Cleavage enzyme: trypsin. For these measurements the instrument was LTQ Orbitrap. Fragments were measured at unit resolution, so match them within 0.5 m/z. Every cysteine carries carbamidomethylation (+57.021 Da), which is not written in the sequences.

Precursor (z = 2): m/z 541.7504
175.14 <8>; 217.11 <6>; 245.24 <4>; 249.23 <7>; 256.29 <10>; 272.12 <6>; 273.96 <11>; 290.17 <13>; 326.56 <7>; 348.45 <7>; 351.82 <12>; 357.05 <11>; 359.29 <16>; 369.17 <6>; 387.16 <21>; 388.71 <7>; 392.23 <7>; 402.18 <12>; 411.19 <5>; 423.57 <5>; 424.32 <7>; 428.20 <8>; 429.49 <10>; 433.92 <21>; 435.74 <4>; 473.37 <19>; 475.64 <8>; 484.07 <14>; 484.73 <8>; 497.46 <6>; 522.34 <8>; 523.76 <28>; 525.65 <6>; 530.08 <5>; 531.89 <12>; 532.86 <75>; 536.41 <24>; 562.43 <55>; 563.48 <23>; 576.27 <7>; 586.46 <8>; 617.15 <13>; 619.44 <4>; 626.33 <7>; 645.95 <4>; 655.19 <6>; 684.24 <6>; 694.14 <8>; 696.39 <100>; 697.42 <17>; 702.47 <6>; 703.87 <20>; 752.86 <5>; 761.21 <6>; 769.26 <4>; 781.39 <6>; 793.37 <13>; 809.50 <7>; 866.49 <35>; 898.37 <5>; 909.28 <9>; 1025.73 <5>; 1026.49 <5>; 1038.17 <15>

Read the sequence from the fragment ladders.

Precursor at m/z 541.7504 and 2+, hence neutral mass 1081.486 Da.

The y ladder begins at 19.018 (water plus a proton) and is read from the C-terminus:
y1 175.14: +156.12 = R
y2 290.17: +115.03 = D
y4 536.41: +246.24 = a gap that could be D + M, or F + V, or M(+15.99) + V
y5 696.39: +159.98 = C(+57.02)
y6 809.50: +113.11 = L/I
y7 866.49: +56.99 = G
Between the last y ion and the whole peptide (MH+): 216.00 = a gap that could be D + T, or E + S

b ladder, read from the N-terminal end, beginning with a proton (1.007):
b2 217.11: +216.10 = a gap that could be D + T, or E + S
b3 273.96: +56.85 = G
b4 387.16: +113.20 = L/I
b6 694.14: +306.98 = a gap that could be C(+57.02) + F, or C(+57.02) + M(+15.99)
b7 793.37: +99.23 = V
The whole peptide (MH+ - H2O) lies 271.11 above the last b ion, matching a gap that could be D + R

Given the precursor mass, the b ion at 694.14 and the y ion at 536.41 break bonds that are 147.05 apart: F

That gives <gap 216.10>GLCFVDR; these steps do not settle the rest. I and L are not distinguished.

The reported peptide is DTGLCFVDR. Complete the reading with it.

- DT: calculated 216.075, observed 216.10
Peptide mass: 1081.486 Da (calculated).

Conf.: 99%
Fragment assignments: 175.14 (y1), 217.11 (b2), 256.29 (b3-H2O), 272.12 (y2-H2O), 273.96 (b3), 290.17 (y2), 369.17 (b4-H2O), 387.16 (b4), 433.92 (y7++), 484.73 (y8++), 532.86 (precursor-H2O++), 536.41 (y4), 694.14 (b6), 696.39 (y5), 697.42 (y5 M+1), 793.37 (b7), 809.50 (y6), 866.49 (y7)